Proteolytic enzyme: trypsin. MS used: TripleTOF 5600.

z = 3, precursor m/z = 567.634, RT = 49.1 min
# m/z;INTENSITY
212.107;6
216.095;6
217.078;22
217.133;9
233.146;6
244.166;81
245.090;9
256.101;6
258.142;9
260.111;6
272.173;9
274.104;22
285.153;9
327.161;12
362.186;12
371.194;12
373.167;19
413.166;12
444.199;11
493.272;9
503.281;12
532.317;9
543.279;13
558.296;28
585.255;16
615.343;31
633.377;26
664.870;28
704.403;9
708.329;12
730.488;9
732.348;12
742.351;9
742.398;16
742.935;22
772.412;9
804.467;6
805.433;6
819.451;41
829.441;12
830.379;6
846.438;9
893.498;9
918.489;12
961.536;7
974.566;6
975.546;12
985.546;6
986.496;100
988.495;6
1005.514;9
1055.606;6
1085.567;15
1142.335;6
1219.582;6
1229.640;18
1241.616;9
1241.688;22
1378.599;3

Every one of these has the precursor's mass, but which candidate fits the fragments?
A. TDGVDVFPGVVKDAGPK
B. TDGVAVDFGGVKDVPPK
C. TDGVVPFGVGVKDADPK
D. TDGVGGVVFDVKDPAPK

It is C, TDGVVPFGVGVKDADPK. Ion types: b and y; matched: 6 for A, 6 for B, 10 for C and 5 for D.

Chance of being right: 0.99
What each peak is: y2 at 244.166, y11-NH3^2 at 558.296, y13^2 at 664.870, b3 at 274.104, b2 at 217.078, b4 at 373.167, y12 at 1229.640, internal-DGVV at 371.194, y8 at 829.441, y10^2 at 493.272, y7 at 772.412, y10 at 985.546